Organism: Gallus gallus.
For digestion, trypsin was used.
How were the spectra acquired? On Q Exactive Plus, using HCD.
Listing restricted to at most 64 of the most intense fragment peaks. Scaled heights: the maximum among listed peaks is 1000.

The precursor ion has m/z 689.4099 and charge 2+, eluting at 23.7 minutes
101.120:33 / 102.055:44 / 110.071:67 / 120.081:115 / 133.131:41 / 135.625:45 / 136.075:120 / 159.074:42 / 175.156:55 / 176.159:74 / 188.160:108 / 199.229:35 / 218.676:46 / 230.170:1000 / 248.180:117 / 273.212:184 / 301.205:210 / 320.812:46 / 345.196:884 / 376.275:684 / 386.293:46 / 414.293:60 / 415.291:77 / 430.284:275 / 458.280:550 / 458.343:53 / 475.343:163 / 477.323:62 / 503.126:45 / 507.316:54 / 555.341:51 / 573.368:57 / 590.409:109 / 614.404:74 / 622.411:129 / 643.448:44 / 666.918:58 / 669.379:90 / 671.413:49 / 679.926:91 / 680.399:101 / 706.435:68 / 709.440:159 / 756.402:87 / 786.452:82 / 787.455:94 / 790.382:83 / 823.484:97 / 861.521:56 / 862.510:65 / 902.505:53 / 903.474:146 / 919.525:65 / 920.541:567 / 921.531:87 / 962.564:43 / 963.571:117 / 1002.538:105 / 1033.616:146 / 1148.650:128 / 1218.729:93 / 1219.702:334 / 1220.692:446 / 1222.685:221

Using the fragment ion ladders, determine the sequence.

The uncharged mass of the precursor at m/z 689.4099 (2+) is 1376.805 Da.

y ladder as read from the C-terminus, with water plus a proton (19.018) as the base:
y1 376.275: +357.257 = K(+229.16)
y2 475.343: +99.068 = V
y3 622.411: +147.068 = F
y4 709.440: +87.029 = S
y5 823.484: +114.044 = N
y6 920.541: +97.057 = P
y7 1033.616: +113.075 = L/I
Between the last y ion and the whole peptide (MH+): 344.20 = D with the terminal +229.16

b ladder, read from the N-terminal end, beginning with a proton (1.007):
b1 345.196: +344.189 = D with the terminal +229.16
b2 458.280: +113.084 = L/I
b3 555.341: +97.061 = P
b4 669.379: +114.038 = N
b5 756.402: +87.023 = S
b6 903.474: +147.072 = F
b7 1002.538: +99.064 = V
Difference between MH+ less water and the last b ion: 357.26 = K(+229.16)

The matched sequence, (tmt)-DLPNSFVK(tmt), has a theoretical mass of 1376.807 Da. Caveat: nothing in these steps tells L from I.

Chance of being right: 99%
Peak annotations: 376.28 -> y1, 475.34 -> y2, 622.41 -> y3, 709.44 -> y4, 823.48 -> y5, 920.54 -> y6, 1033.62 -> y7, 345.20 -> b1, 458.28 -> b2, 555.34 -> b3, 669.38 -> b4, 756.40 -> b5, 903.47 -> b6, 1002.54 -> b7, 430.28 -> a2, 680.40 -> precursor-H2O^2, 120.08 -> imm. F, 230.17 -> intact tag